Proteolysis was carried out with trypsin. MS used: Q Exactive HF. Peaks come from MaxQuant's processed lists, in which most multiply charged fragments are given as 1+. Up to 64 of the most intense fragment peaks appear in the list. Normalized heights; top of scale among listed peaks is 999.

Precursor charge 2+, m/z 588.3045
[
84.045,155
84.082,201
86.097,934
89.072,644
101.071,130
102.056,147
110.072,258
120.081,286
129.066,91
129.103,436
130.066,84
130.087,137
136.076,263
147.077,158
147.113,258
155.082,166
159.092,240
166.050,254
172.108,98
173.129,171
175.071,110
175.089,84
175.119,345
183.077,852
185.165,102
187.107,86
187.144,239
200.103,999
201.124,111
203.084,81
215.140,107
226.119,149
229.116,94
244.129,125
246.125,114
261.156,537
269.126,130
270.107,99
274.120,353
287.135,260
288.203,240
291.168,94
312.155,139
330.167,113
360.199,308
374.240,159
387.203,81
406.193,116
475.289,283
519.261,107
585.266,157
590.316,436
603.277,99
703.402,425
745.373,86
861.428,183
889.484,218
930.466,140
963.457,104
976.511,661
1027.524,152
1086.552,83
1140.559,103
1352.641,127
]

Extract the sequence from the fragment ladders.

Precursor record: m/z 588.3045 | charge 2+ | neutral mass 1174.594 Da.

The y series goes from the C-terminus, and its starting value is water plus a proton (19.018):
y1 147.113: +128.095 = K
y2 261.156: +114.043 = N
y3 374.240: +113.084 = L/I
y4 475.289: +101.049 = T
y5 590.316: +115.027 = D
y6 703.402: +113.086 = L/I
y7 889.484: +186.082 = W
y8 976.511: +87.027 = S
MH+ minus the last y ion: 199.09 = possibly A + Q (order not shown)

Reading the b ions from the N-terminus, with a proton (1.007) as the start:
b2 200.103: +199.096 = possibly A + Q (order not shown)
b3 287.135: +87.032 = S

So far the sequence reads <199.096>SWLDTLNK, with masses in place of the unread parts. Leu and Ile weigh the same, so both are written L.

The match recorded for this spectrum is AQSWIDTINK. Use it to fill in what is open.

199.096 = AQ (calculated 199.096)
Calculated mass 1174.598 Da; observed 1174.594 Da.

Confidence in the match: 99%
Marked peaks:
84.045 imm(Q-NH3)
84.082 imm(K-NH3)
86.097 imm(L/I)
101.071 imm(Q)
129.103 y(1)-H2O
130.087 y(1)-NH3
147.113 y(1)
159.092 imm(W)
172.108 a(2)
183.077 b(2)-NH3
187.144 internal TI-CO
200.103 b(2)
215.140 internal TI
244.129 y(2)-NH3
246.125 internal SW-CO
261.156 y(2)
269.126 b(3)-H2O
270.107 b(3)-NH3
274.120 internal SW
287.135 b(3)
312.155 internal IDT-H2O
330.167 internal IDT
374.240 y(3)
387.203 internal SWI
475.289 y(4)
590.316 y(5)
703.402 y(6)
889.484 y(7)
976.511 y(8)
1086.552 y(9)-H2O